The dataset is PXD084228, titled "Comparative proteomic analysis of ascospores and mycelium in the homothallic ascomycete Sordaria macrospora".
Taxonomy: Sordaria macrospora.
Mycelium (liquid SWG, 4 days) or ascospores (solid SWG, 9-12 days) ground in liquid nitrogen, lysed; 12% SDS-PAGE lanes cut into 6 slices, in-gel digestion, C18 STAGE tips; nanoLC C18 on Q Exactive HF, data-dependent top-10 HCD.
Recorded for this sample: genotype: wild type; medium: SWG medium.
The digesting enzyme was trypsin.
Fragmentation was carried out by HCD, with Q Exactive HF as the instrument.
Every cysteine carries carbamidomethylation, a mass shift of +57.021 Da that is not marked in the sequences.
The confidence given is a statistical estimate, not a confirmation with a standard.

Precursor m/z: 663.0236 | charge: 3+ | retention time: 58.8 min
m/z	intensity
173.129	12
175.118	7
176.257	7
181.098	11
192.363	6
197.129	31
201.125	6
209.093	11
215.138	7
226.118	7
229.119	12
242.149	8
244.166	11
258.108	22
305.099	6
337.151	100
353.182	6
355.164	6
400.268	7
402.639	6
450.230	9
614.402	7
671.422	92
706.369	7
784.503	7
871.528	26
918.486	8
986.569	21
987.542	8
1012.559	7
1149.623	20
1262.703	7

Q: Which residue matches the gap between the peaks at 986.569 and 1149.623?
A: That is a gap of 163.054, so it matches tyrosine (Y) (residue mass 163.063).

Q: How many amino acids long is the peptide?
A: Length: 17 residues.

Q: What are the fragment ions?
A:
244.166	y2
400.268	y3
614.402	y5
671.422	y6
784.503	y7
871.528	y8
986.569	y9
1149.623	y10
1262.703	y11
355.164	b3
209.093	b2-H2O
337.151	b3-H2O
450.230	b4-H2O
173.129	SI-CO internal
197.129	TL-H2O internal
201.125	SI internal
215.138	TL internal
226.118	PQ internal
242.149	QI internal
258.108	QE internal

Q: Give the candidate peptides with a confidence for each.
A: EPQIQELYDSIGTLRPK
Match probability: 0.99

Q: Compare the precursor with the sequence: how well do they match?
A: Using the theoretical m/z of 663.0213, one obtains an error of +3.4 ppm.

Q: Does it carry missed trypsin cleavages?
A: Zero missed sites.